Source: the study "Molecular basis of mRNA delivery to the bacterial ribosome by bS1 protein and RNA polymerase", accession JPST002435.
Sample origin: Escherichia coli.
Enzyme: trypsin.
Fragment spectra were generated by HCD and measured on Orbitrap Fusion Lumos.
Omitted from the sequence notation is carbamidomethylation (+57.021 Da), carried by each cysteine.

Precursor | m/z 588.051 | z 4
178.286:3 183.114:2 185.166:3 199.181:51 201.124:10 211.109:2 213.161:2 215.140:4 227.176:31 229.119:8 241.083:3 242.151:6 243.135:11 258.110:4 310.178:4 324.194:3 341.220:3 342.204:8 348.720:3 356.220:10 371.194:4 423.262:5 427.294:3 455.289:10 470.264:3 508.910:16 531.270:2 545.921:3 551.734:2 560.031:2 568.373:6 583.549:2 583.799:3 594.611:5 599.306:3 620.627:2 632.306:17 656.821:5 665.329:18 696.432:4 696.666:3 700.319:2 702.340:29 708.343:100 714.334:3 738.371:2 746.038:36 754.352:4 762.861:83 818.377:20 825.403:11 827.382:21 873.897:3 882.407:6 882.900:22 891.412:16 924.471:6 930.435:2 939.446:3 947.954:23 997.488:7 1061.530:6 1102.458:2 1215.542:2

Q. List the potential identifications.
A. ILEVLQEPDNHHVSAEDLYK [secure, 99%]

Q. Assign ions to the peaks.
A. 185.166 internal VL-CO; 199.181 a2; 201.124 internal EV-CO; 211.109 internal EV-H2O; 213.161 internal VL; 215.140 internal LE-CO; 227.176 b2; 229.119 internal EV; 242.151 internal LQ; 243.135 internal LE; 258.110 internal QE; 310.178 y2; 324.194 internal LEV-H2O; 341.220 internal VLQ; 342.204 internal LEV; 356.220 b3; 371.194 internal LQE; 423.262 y3; 427.294 a4; 455.289 b4; 470.264 internal EVLQ; 508.910 y13+++; 531.270 y9++; 568.373 b5; 583.549 precursor-H2O++++; 583.799 precursor-NH3++++; 594.611 y15+++; 632.306 y16+++; 656.821 y11++; 665.329 y17+++; 696.432 b6; 700.319 internal PDNHHV; 708.343 y18+++; 714.334 y12++; 738.371 y6; 746.038 y19+++; 754.352 y13-NH3++; 762.861 y13++; 818.377 y14-H2O++; 825.403 y7; 827.382 y14++; 882.407 y15-H2O++; 882.900 y15-NH3++; 891.412 y15++; 924.471 y8; 939.446 y16-NH3++; 947.954 y16++; 997.488 y17++; 1061.530 y9

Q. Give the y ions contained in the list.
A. y2, y3, y6, y7, y8, y9, y11, y12, y13, y14, y15, y16, y17, y18 and y19.

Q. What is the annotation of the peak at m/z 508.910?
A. You are looking at y13+++ at m/z 508.910, which corresponds to the last 13 residues (PDNHHVSAEDLYK), charge 3+.

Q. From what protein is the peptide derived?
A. Ferric uptake regulation protein (fur, P0A9B1), residues 22 to 41.

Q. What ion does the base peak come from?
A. It is y18+++ at m/z 708.343: the last 18 residues (EVLQEPDNHHVSAEDLYK), charge 3+.